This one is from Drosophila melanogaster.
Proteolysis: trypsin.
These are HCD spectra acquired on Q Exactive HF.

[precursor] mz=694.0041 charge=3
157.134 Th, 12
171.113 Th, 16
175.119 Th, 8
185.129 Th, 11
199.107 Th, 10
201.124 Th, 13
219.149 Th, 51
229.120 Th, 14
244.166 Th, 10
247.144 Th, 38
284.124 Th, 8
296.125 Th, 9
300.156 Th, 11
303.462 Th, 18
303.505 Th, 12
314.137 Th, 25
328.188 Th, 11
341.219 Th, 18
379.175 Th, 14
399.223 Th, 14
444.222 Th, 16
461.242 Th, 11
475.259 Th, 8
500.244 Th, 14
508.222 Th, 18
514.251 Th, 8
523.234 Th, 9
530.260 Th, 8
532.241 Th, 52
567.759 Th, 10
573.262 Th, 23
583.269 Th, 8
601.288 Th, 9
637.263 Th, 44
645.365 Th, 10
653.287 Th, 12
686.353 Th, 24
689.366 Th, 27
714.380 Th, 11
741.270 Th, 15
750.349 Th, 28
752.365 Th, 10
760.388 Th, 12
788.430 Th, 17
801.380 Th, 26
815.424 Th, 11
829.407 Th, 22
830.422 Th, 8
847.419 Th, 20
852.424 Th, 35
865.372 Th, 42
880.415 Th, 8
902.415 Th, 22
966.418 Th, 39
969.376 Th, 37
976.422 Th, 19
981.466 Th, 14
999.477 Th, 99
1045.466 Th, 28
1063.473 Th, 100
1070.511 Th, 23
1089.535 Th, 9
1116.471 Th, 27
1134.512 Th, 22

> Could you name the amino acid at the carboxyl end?
Residue: arginine (R).

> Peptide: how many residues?
19 residues long.

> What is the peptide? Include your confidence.
FVVDLADSVAPTDIEEGM(ox)R, 99%

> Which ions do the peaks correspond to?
{"internal LA-CO": 157.13, "internal VA": 171.11, "y1+": 175.12, "internal LA": 185.13, "internal PT": 199.11, "internal DL-CO": 201.12, "a2+": 219.15, "internal DL": 229.12, "b2+": 247.14, "internal PTD-H2O": 296.13, "internal DLA": 300.16, "internal PTD": 314.14, "internal VDL": 328.19, "y3+": 379.18, "internal VDLA": 399.22, "y4-CH4SO+": 444.22, "b4+": 461.24, "y9-CH4SO++": 500.24, "y4+": 508.22, "y9-H2O++": 523.23, "y9++": 532.24, "y10++": 567.76, "y5-CH4SO+": 573.26, "y5+": 637.26, "b6+": 645.37, "y6+": 750.35, "b7+": 760.39, "y15-H2O++": 801.38, "b8-H2O+": 829.41, "b8+": 847.42, "y7+": 865.37, "y8+": 966.42, "y9-CH4SO+": 999.48, "y9-H2O+": 1045.47, "y9+": 1063.47, "y10-CH4SO+": 1070.51, "y10+": 1134.51}

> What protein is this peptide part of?
26S proteasome regulatory subunit 7 (Rpt1, Q7KMQ0), residues 121 to 139.

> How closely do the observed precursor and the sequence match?
m/z calculated: 694.0016. Resulting error: +3.6 ppm.